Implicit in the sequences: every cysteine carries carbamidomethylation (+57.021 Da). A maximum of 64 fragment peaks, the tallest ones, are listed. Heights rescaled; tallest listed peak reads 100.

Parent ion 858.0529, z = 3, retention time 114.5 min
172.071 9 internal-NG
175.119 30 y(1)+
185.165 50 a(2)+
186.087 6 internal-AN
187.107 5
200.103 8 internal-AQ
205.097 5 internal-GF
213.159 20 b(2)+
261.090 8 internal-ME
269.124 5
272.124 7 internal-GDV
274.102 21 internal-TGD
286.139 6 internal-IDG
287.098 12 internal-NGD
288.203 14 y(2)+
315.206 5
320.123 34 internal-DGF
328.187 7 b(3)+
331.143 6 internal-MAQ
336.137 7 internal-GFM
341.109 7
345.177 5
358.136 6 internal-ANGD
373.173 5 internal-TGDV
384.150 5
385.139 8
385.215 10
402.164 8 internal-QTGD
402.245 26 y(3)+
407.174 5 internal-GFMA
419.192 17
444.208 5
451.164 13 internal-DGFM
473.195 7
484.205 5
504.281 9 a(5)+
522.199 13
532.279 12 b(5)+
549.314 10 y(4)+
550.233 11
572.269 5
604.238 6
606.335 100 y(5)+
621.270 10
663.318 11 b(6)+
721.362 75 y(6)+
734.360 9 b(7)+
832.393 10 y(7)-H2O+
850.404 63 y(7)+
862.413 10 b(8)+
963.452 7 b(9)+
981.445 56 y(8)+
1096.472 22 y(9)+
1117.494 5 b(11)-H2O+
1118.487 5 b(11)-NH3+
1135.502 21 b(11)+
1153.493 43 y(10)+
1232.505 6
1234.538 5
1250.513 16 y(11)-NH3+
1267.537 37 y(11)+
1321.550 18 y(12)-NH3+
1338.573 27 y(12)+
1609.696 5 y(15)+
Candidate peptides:
  VIDGFMAQTGDVANGDMEDGFNIR	0.99
PTMs: none
Molecular formula: C108H166N30O39S2
Monoisotopic mass: 2571.1370 Da
Bonds covered: 20 of 23
Taxon: Ruegeria pomeroyi
Residues whose order the peaks leave open: V1-I2, G4-F5, G10-D11

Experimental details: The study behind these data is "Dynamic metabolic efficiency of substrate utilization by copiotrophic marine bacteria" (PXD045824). The study's record names Alteromonas macleodii and Ruegeria pomeroyi DSS-3. Sample details: strain: DSS-3; material: cells; medium: acetate. Digested with trypsin. Mass spectrometer: Orbitrap Fusion.